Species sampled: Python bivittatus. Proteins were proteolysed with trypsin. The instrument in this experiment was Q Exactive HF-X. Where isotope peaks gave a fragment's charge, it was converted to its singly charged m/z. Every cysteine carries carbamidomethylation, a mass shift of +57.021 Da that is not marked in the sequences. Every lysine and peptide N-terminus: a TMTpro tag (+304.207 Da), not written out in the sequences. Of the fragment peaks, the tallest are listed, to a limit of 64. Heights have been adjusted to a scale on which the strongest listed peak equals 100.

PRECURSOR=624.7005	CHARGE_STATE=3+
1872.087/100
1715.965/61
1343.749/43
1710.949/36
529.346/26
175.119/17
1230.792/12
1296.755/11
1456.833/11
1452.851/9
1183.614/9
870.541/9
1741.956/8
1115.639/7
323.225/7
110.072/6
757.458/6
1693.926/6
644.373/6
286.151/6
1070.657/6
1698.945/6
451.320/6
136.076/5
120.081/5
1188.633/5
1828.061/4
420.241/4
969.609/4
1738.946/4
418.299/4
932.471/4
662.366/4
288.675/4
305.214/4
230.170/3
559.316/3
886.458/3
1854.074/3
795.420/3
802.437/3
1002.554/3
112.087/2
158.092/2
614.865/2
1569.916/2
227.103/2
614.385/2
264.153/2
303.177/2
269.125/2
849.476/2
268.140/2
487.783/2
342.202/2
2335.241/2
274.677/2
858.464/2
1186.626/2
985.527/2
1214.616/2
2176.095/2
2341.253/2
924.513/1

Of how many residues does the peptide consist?
Peptide length = 13 residues.

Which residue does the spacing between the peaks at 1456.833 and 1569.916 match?
The separation is 113.083, consistent with leucine or isoleucine (L/I) at residue mass 113.084.

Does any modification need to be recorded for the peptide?
Modifications to report: none.

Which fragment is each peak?
112.087 [imm R-NH3] | 158.092 [y1-NH3] | 175.119 [y1] | 286.151 [y2-NH3] | 288.675 [b2(2+)] | 303.177 [y2] | 305.214 [cleaved tag] | 342.202 [LID internal] | 420.241 [b1] | 529.346 [y4] | 559.316 [b2-NH3] | 614.865 [b8(2+)] | 644.373 [y5] | 757.458 [y6] | 802.437 [b4] | 870.541 [y7] | 886.458 [b5-NH3] | 969.609 [y8] | 985.527 [b6-NH3] | 1002.554 [b6] | 1070.657 [y9] | 1115.639 [b7] | 1296.755 [y11] | 1343.749 [b9] | 1452.851 [y12] | 1456.833 [b10] | 1569.916 [b11] | 1872.087 [parent]

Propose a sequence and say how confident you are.
DRPETVLIDLIQR, probability 0.99